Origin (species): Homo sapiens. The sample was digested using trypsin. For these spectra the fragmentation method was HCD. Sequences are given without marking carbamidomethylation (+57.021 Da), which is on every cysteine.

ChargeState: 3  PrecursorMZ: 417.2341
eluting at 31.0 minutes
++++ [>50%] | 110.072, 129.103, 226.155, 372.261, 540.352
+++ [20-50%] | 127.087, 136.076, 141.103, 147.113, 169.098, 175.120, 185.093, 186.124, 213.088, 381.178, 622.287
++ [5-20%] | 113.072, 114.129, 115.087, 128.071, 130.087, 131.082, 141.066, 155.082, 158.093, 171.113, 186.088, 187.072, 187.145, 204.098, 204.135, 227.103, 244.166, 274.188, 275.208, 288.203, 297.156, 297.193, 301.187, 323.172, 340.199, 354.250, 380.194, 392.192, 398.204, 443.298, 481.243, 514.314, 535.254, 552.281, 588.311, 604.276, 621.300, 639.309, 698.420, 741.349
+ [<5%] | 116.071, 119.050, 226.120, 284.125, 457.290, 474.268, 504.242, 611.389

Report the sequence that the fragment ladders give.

For precursor m/z 417.2341 and charge 3+: neutral mass 1248.680 Da.

y-ion ladder, read starting at the C-terminus, from H2O plus a proton (19.018):
y1 147.113: +128.095 = K
y2 275.208: +128.095 = K
y3 372.261: +97.053 = P
y4 443.298: +71.037 = A
y5 540.352: +97.054 = P
y6 611.389: +71.037 = A
y7 698.420: +87.031 = S
From the last y ion to the intact peptide (MH+): 551.27 = a stretch that the mass alone does not identify

Here is the b series, read from the N-terminus and starting from a proton (1.007):
b1 141.066: +140.059 = P with the terminal +43.01
b ion 552.281: +411.215 = a stretch that the mass alone does not identify
b ion 639.309: +87.028 = S

Partial sequence: [Carbamyl]-P{411.215}SAPAPKK.

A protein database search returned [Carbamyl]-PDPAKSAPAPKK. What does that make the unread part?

411.215 Da is DPAK, whose residues add up to 411.212.
Total: 1248.683 Da calculated, 1248.680 Da from the precursor.

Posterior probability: 0.95
Peak assignments: 147.113 -> y1+; 275.208 -> y2+; 372.261 -> y3+; 443.298 -> y4+; 540.352 -> y5+; 611.389 -> y6+; 698.420 -> y7+; 141.066 -> b1+; 552.281 -> b5+; 639.309 -> b6+; 129.103 -> y1-H2O+; 130.087 -> y1-NH3+; 354.250 -> y3-H2O+; 535.254 -> b5-NH3+; 621.300 -> b6-H2O+; 622.287 -> b6-NH3+; 113.072 -> a1+; 284.125 -> internal DPA; 297.193 -> internal PAK